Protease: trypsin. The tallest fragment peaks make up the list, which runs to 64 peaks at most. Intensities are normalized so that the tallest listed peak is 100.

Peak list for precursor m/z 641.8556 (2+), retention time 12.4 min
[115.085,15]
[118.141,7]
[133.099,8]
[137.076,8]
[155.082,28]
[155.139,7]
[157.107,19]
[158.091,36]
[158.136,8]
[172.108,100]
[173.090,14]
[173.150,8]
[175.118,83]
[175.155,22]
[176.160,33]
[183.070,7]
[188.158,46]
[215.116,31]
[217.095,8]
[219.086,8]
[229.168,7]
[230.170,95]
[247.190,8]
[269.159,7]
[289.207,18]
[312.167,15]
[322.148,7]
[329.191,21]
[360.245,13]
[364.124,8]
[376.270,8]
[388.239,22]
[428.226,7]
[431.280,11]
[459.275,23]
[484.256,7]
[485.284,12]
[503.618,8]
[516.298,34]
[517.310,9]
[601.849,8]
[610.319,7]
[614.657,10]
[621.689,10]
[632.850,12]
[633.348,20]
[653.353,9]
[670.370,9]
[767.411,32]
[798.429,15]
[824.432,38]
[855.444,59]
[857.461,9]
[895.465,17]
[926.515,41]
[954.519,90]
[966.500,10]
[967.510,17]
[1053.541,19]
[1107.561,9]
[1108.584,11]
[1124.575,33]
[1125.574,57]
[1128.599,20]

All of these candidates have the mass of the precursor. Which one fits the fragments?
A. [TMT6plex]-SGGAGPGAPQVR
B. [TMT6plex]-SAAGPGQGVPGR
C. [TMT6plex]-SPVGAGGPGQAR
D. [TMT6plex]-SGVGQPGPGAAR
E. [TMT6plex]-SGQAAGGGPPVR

[TMT6plex]-SAAGPGQGVPGR, labeled B. In terms of matched b and y ions, the counts are 3 for A, 15 for B, 3 for C, 3 for D and 3 for E.

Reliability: 0.99
Assignments: 175.118 -> y1 | 329.191 -> y3 | 485.284 -> y5 | 767.411 -> y8 | 824.432 -> y9 | 895.465 -> y10 | 966.500 -> y11 | 388.239 -> b2 | 459.275 -> b3 | 516.298 -> b4 | 670.370 -> b6 | 798.429 -> b7 | 855.444 -> b8 | 954.519 -> b9 | 1108.584 -> b11 | 157.107 -> y1-H2O | 158.091 -> y1-NH3 | 215.116 -> y2-NH3 | 312.167 -> y3-NH3 | 289.207 -> a1 | 360.245 -> a2 | 431.280 -> a3 | 926.515 -> a9 | 632.850 -> p-H2O 2+ | 633.348 -> p-NH3 2+ | 155.082 -> internal-GP | 230.170 -> tag ion